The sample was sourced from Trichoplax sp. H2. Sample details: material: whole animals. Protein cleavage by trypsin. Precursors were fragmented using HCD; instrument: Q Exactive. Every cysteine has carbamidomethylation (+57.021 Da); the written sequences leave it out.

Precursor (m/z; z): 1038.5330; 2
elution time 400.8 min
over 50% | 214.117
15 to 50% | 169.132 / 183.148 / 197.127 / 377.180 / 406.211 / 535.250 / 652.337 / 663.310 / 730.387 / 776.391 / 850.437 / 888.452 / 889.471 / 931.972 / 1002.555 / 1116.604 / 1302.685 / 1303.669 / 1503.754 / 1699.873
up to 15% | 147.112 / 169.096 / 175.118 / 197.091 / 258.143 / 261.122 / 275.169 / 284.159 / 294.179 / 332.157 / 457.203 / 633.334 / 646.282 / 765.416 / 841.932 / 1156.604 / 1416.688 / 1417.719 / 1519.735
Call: VNYPVSNWNLLIQEMQK
Confidence: confident
Theoretical neutral mass: 2075.0510 Da
Error: +0.2 ppm
Explained intensity: 69%
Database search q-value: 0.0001
Measured neutral mass: 2075.051 Da
Marked peaks: 214.117 is b2, 663.310 is y5, 889.471 is y7, 169.132 is int. PV-CO, 776.391 is y6, 850.437 is y14++, 1503.754 is y12, 1002.555 is y8, 1116.604 is y9, 535.250 is y4, 1699.873 is y14, 931.972 is y15++, 377.180 is b3, 1302.685 is y10, 406.211 is y3, 197.127 is int. PV, 197.091 is b2-NH3, 457.203 is b4-NH3, 147.112 is y1, 258.143 is y2-NH3, 646.282 is y5-NH3, 284.159 is int. PVS, 275.169 is y2, 261.122 is int. YP, 841.932 is y14-NH3++
Likely interfering peptide: AENQDSEFYEVIYNSLR [z=2] - 175.118 is y1, 652.337 is y5, 765.416 is y6, 1303.669 is y10, 1519.735 is y12